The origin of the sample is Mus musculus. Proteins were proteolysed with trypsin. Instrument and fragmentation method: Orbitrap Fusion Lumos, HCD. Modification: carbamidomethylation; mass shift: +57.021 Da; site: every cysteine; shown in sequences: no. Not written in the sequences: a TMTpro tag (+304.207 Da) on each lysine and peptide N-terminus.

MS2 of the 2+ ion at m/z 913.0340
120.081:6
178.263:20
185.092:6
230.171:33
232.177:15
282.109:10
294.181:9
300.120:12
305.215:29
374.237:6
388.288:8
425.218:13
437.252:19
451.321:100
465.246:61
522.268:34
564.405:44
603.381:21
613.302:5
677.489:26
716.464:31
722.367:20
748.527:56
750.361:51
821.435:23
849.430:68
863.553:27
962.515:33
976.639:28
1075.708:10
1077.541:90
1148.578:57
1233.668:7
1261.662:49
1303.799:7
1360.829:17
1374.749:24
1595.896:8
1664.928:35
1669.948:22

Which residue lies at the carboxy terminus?
K = lysine.

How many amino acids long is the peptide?
It contains 11 residues.

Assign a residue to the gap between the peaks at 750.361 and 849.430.
The gap equals 99.069 and corresponds to valine (V), which has a residue mass of 99.068.

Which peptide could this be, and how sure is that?
* CGPMVLDALIK | 99%

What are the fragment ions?
tag ion 305.215, a1 437.252, y1 451.321, b1 465.246, b2 522.268, y2 564.405, y3 677.489, a4 722.367, y4 748.527, b4 750.361, a5 821.435, b5 849.430, y5 863.553, b6 962.515, y6 976.639, y7 1075.708, b7 1077.541, b8 1148.578, a9 1233.668, b9 1261.662, y9 1303.799, y10 1360.829, b10 1374.749